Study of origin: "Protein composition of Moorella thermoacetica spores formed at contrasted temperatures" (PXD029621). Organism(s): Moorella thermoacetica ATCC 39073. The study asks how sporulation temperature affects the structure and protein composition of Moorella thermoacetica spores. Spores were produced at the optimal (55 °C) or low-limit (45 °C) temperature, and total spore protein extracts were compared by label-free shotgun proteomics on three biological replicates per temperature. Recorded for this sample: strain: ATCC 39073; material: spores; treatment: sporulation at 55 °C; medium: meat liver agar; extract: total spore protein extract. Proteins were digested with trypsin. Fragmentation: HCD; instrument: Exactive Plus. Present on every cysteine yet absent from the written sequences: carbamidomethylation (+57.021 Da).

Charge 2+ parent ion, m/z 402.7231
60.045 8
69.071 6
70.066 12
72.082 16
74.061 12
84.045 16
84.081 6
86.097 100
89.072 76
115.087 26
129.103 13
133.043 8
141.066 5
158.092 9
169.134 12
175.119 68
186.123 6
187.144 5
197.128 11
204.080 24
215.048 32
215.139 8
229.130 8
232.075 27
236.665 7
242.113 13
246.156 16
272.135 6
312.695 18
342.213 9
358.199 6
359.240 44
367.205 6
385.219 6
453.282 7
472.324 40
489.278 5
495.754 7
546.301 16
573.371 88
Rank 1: ACTILAR
Match confidence: 99%
Monoisotopic mass: 803.4324 Da
Matched intensity: 61%
Bond coverage: 6 of 6
Precursor neutral mass: 803.432 Da
Order not shown by the fragments: none
What each peak is:
60.045 8 n/a
69.071 6 n/a
70.066 12 n/a
72.082 16 n/a
74.061 12 Imm-T
84.045 16 n/a
84.081 6 n/a
86.097 100 Imm-L/I
89.072 76 n/a
115.087 26 n/a
129.103 13 n/a
133.043 8 Imm-C(cam)
141.066 5 n/a
158.092 9 y1-NH3
169.134 12 n/a
175.119 68 y1
186.123 6 n/a
187.144 5 int. TI-CO
197.128 11 int. TI-H2O
204.080 24 a2
215.048 32 n/a
215.139 8 int. TI
229.130 8 y2-NH3
232.075 27 b2
236.665 7 y4^2
242.113 13 n/a
246.156 16 y2
272.135 6 n/a
312.695 18 n/a
342.213 9 y3-NH3
358.199 6 y6-H2O^2
359.240 44 y3
367.205 6 y6^2
385.219 6 n/a
453.282 7 n/a
472.324 40 y4
489.278 5 n/a
495.754 7 n/a
546.301 16 n/a
573.371 88 y5